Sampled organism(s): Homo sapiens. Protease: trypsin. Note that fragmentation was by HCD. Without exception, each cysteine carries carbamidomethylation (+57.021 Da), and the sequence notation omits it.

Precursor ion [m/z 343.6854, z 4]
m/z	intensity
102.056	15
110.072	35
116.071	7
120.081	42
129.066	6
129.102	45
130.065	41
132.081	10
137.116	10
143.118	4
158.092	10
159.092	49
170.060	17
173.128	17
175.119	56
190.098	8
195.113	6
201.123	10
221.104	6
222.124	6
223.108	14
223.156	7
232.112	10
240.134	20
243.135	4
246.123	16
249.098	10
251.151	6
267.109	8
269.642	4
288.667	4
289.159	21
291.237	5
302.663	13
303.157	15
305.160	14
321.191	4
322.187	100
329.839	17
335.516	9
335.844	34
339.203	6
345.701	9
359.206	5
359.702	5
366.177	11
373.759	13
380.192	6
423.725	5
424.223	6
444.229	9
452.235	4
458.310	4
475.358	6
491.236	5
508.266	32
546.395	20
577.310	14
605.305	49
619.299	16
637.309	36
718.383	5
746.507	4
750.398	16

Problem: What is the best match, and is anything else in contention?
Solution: QKVEHIEWFR [0.99]

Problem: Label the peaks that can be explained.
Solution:
102.056	immonium E
110.072	immonium H
120.081	b2-H2O++
158.092	y1-NH3
159.092	immonium W
175.119	y1
223.156	internal HI-CO
240.134	b2-NH3
243.135	internal IE
246.123	y3-NH3++
249.098	internal EH-H2O
251.151	internal HI
267.109	internal EH
302.663	b5-H2O++
303.157	b5-NH3++
305.160	y2-NH3
322.187	y2
339.203	b3-NH3
359.206	b6-H2O++
366.177	internal VEH
380.192	internal EHI
423.725	b7-H2O++
424.223	b7-NH3++
444.229	y6++
491.236	y3-NH3
508.266	y3
605.305	b5-NH3
619.299	y4-H2O
637.309	y4
718.383	b6-NH3
750.398	y5

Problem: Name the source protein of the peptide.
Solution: Small ribosomal subunit protein mS31 (MRPS31, Q92665), residues 368 to 377.

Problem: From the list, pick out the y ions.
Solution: y1, y2, y3, y4, y5 and y6.